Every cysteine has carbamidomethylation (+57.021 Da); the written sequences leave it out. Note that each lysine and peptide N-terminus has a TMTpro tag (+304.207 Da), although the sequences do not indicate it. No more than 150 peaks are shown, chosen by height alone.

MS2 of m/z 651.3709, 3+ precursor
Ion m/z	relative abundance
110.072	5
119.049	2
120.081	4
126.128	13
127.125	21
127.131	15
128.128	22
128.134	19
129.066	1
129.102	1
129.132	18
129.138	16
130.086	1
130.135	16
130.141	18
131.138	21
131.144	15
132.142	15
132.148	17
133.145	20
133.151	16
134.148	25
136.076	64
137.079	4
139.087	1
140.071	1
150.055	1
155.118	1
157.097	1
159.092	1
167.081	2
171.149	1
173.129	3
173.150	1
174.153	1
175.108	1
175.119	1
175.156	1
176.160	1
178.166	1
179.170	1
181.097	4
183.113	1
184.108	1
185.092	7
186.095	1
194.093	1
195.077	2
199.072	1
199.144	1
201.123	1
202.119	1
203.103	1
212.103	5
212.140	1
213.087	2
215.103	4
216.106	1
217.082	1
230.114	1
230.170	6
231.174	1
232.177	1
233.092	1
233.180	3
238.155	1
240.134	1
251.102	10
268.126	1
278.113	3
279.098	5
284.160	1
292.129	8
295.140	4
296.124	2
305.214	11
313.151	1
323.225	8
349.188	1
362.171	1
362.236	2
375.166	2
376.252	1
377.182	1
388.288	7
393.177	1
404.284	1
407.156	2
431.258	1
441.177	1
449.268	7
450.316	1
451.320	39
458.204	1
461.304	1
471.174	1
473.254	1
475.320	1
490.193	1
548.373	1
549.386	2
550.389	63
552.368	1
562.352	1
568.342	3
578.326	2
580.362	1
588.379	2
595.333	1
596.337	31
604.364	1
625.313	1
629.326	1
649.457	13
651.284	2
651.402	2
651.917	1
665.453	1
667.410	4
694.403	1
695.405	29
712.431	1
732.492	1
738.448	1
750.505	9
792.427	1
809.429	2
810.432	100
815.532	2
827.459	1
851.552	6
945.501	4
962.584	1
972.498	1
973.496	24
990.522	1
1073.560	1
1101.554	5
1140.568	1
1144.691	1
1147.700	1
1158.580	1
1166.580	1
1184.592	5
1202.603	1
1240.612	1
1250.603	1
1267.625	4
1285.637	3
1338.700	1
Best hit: GSFVDYQTTVVK (secure, 99%)
Chemical formula: C77[13C]14H144N16[15N]4O26
Calculated monoisotopic mass: 1951.0912 Da
Mass error: -0.2 ppm
Explained intensity: 88%
Bond coverage: 11 of 11
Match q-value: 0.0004
Protein: Talin-2 isoform X1 (TLN2, A0A9F2NHH7)
Location: 1849-1860
Measured neutral mass: 1951.091 Da
Order not fixed by the main ion series: none
Annotation: 451.320: y1 | 550.389: y2 | 649.457: y3 | 750.505: y4 | 851.552: y5 | 362.236: b1 | 449.268: b2 | 596.337: b3 | 695.405: b4 | 810.432: b5 | 973.496: b6 | 1101.554: b7 | 1202.603: b8 | 732.492: y4-H2O | 962.584: y6-NH3 | 431.258: b2-H2O | 578.326: b3-H2O | 792.427: b5-H2O | 1184.592: b8-H2O | 1285.637: b9-H2O | 568.342: a3 | 667.410: a4 | 945.501: a6 | 1073.560: a7 | 171.149: int. VV-CO | 173.129: int. TV-CO | 175.108: int. TT-CO | 183.113: int. TV-H2O | 185.092: int. TT-H2O | 199.144: int. VV | 201.123: int. TV | 202.119: int. QT-CO | 203.103: int. TT | 212.103: int. QT-H2O | 215.103: int. VD | 230.114: int. QT | 251.102: int. DY-CO | 279.098: int. DY | 292.129: int. YQ | 362.171: int. FVD | 375.166: int. YQT-H2O | 393.177: int. YQT | 407.156: int. DYQ | 120.081: immonium F | 136.076: immonium Y | 305.214: tag ion | 126.128: tag reporter | 127.125: tag reporter | 127.131: tag reporter | 128.128: tag reporter | 128.134: tag reporter | 129.132: tag reporter | 129.138: tag reporter | 130.135: tag reporter | 130.141: tag reporter | 131.138: tag reporter | 131.144: tag reporter | 132.142: tag reporter | 132.148: tag reporter | 133.145: tag reporter | 133.151: tag reporter | 134.148: tag reporter | 137.079: immonium Y isotope | 186.095: int. TT-H2O isotope | 216.106: int. VD isotope

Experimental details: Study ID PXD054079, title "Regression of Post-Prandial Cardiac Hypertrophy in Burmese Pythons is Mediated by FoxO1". The specimen is from Python bivittatus. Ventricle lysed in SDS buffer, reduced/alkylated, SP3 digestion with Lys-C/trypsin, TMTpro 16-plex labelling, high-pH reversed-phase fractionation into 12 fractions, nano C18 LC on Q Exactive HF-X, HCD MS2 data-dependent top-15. Experimental condition: material: heart ventricle tissue; mixed: pooled feeding timepoints (TMT multiplex). Enzymatic digestion was performed using trypsin. Acquired on Q Exactive HF-X. Fragment peaks have been charge-reduced to 1+ wherever their charge could be determined.